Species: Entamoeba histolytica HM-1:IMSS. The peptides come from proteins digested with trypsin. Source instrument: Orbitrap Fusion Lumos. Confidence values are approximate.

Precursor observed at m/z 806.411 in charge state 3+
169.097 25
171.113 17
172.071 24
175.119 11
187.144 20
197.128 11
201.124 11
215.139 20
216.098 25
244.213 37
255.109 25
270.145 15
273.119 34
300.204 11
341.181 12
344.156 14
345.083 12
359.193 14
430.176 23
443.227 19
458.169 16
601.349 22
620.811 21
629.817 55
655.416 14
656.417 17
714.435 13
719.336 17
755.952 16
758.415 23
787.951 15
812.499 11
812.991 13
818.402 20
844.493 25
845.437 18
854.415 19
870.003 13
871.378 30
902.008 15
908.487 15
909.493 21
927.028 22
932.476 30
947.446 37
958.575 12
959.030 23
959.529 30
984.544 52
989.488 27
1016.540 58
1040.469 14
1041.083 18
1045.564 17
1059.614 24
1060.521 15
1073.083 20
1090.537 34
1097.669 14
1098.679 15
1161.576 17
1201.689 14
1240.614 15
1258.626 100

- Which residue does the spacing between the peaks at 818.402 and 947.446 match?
  For a gap of 129.044, the match is glutamate (E), with residue mass 129.043.

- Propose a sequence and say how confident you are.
  SQQVFEVELVPATGSNDLDIQK, probability 99%

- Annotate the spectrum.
  y7 845.437, y8 +S 932.476, y9 +G 989.488, y10 +T 1090.537, y11 +A 1161.576, y12 +P 1258.626, y12^2 629.817, b2 +SQ 216.098, b3 +Q 344.156, b4 +V 443.227, b6 +FE 719.336, b7 +V 818.402, b8 +E 947.446, b9 +L 1060.521, y12-H2O 1240.614, y12-H2O^2 620.811, internal-PAT 270.145

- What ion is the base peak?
  The peak at m/z 1258.626 belongs to y12, i.e. the last 12 residues (PATGSNDLDIQK), charge 1+.

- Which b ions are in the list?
  b2, b3, b4, b6, b7, b8 and b9.